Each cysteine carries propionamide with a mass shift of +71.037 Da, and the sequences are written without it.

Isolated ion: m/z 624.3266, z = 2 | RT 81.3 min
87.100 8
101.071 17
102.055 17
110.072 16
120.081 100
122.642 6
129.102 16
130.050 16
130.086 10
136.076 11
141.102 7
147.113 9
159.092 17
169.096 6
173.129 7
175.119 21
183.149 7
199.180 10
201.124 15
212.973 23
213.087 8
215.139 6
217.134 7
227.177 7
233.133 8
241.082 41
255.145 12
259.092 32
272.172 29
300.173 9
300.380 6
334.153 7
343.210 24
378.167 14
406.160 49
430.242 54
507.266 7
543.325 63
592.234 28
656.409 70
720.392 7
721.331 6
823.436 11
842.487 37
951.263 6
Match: (ac)-SEFWLISAPR
Posterior probability: 99%
Mods: acetylation on the N-terminus; Calculated mass: 1246.6346 Da; Precursor mass error: +3.2 ppm; Explained intensity: 78%; Bonds covered: 9 of 9; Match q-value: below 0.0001; Neutral mass: 1246.639 Da; Stretches of unproven order: none
Labelled peaks: 102.06 [a1] | 120.08 [F immonium] | 130.05 [b1] | 141.10 [AP-CO internal] | 159.09 [W immonium] | 169.10 [AP internal] | 173.13 [IS-CO internal] | 175.12 [y1] | 199.18 [LI-CO internal] | 201.12 [IS internal] | 227.18 [LI internal] | 241.08 [b2-H2O] | 255.15 [y2-NH3] | 259.09 [b2] | 272.17 [y2] | 300.17 [WL internal] | 334.15 [FW internal] | 343.21 [y3] | 378.17 [a3] | 406.16 [b3] | 430.24 [y4] | 543.33 [y5] | 592.23 [b4] | 656.41 [y6] | 842.49 [y7]

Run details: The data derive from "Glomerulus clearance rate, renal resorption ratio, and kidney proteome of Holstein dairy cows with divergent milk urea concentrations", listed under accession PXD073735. This one is from Bos taurus. Sample conditions: strain: German Holstein; material: kidney cortex and medulla; medium: total mixed ration, 15% crude protein. Protease used: trypsin. Measured on Q Exactive HF.